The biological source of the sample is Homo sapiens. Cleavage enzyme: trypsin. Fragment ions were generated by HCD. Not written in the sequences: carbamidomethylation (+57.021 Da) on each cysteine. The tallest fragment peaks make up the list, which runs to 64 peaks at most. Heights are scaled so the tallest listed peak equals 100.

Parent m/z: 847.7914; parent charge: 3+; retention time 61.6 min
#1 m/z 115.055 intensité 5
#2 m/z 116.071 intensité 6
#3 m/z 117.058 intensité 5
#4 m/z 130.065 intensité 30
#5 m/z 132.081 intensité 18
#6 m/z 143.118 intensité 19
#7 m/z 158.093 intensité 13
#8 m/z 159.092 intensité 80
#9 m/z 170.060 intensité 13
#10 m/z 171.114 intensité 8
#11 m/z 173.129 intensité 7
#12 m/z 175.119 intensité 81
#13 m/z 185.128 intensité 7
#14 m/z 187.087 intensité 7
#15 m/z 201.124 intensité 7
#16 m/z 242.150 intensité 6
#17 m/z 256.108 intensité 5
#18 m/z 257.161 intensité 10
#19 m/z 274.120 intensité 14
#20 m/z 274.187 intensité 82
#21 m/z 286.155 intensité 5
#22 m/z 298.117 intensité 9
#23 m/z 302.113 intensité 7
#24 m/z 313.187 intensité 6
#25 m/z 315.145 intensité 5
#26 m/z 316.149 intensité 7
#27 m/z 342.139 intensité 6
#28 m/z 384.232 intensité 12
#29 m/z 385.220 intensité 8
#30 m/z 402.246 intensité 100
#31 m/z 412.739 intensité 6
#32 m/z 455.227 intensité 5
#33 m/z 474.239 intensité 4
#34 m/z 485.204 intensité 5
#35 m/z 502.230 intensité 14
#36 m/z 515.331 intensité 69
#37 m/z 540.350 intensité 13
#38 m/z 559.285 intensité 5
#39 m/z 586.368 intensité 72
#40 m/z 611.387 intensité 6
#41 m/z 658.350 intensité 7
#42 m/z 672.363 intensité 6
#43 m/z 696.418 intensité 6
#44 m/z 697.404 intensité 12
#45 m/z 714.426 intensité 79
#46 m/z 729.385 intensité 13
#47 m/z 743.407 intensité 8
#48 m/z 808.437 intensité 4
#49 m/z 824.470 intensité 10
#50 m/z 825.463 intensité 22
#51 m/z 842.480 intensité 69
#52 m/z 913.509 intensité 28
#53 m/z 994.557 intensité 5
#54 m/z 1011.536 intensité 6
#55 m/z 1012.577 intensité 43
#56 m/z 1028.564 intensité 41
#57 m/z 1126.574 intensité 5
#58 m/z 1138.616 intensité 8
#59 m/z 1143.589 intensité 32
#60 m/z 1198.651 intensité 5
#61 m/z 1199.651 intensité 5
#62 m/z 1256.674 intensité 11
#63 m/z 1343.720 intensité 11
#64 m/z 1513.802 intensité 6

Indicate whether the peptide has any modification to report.
The answer is no.

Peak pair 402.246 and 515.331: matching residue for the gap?
Measured gap 113.085 versus residue mass 113.084: a match to leucine or isoleucine (L/I).

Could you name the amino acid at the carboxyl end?
It is arginine (R).

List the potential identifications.
GISGSAGKALAVWSLDWQQALQVR - 0.99

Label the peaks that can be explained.
402.246 (y3+); 274.187 (y2+); 175.119 (y1+); 159.092 (imm. W); 714.426 (y6+); 586.368 (y5+); 842.480 (b10+); 515.331 (y4+); 1012.577 (b12+); 1028.564 (y8+); 1143.589 (y9+); 913.509 (b11+); 825.463 (y7-NH3+); 143.118 (a2+); 502.230 (int WSLD); 274.120 (int WS); 158.093 (y1-NH3+); 729.385 (b9+); 384.232 (y3-H2O+); 697.404 (y6-NH3+); 1343.720 (y11+); 1256.674 (y10+); 257.161 (y2-NH3+); 824.470 (b10-H2O+); 385.220 (y3-NH3+); 171.114 (b2+); 316.149 (int SLD); 201.124 (int IS); 185.128 (int AL); 302.113 (int DW); 173.129 (int IS-CO); 658.350 (b8+); 242.150 (int LQ); 1513.802 (b16+); 412.739 (b10-H2O++); 313.187 (int QAL); 672.363 (y11++); 1011.536 (y8-NH3+); 1199.651 (b13+ isotope); 455.227 (b6-H2O+); 315.145 (int WQ); 1198.651 (b13+); 256.108 (int WS-H2O); 1126.574 (y9-NH3+); 286.155 (int VW)

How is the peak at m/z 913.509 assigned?
Ion b11+ is the peak at m/z 913.509: the first 11 residues (GISGSAGKALA), charge 1+.

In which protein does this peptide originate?
Guanine nucleotide-binding protein subunit beta-like protein 1 (GNB1L, Q9BYB4), residues 223 to 246.

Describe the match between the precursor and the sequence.
The mass error is +0.9 ppm, as the calculated m/z is 847.7906.

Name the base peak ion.
That's y3+ at m/z 402.246, in other words the last 3 residues (QVR), charge 1+.